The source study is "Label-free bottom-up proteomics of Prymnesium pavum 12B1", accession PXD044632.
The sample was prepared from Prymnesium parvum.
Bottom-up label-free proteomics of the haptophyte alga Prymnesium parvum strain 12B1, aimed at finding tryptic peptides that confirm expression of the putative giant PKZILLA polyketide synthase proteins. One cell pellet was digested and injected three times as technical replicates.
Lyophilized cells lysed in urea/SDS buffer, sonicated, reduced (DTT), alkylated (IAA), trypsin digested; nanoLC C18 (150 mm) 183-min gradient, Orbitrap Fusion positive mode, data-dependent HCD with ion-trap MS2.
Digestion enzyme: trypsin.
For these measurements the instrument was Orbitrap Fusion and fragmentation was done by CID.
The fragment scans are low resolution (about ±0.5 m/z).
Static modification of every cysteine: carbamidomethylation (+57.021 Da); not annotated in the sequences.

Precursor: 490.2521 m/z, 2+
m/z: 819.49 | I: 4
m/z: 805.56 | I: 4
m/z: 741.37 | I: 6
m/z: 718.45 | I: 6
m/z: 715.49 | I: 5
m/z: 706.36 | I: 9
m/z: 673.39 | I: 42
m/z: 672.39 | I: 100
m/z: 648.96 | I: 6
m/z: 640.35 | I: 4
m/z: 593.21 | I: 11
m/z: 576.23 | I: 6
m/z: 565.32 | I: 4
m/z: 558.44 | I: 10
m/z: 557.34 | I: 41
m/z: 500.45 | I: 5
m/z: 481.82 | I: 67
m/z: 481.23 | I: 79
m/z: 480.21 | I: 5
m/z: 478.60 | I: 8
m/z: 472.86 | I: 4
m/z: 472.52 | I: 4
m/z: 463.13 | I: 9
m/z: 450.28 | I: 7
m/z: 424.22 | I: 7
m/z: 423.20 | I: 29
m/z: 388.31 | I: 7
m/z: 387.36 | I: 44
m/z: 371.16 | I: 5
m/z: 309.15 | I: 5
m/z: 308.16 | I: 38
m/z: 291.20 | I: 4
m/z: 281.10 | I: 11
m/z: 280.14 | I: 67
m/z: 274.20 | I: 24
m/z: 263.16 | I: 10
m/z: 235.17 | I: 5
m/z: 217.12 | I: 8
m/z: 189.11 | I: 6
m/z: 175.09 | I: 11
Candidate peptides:
* CFDGLIVR, 75%
* CFDGIIVR, 20%
Labelled peaks, taking the likeliest candidate: y1 175.09, y2 274.20, y3 387.36, y4 500.45, y5 557.34, y6 672.39, y7 819.49, b2 308.16, b3 423.20, b4 480.21, b5 593.21, b6 706.36, b4-NH3 463.13, b5-NH3 576.23, a2 280.14, a5 565.32, precursor-H2O++ 481.23, y3 isotope 388.31, b3 isotope 424.22, y5 isotope 558.44, y6 isotope 673.39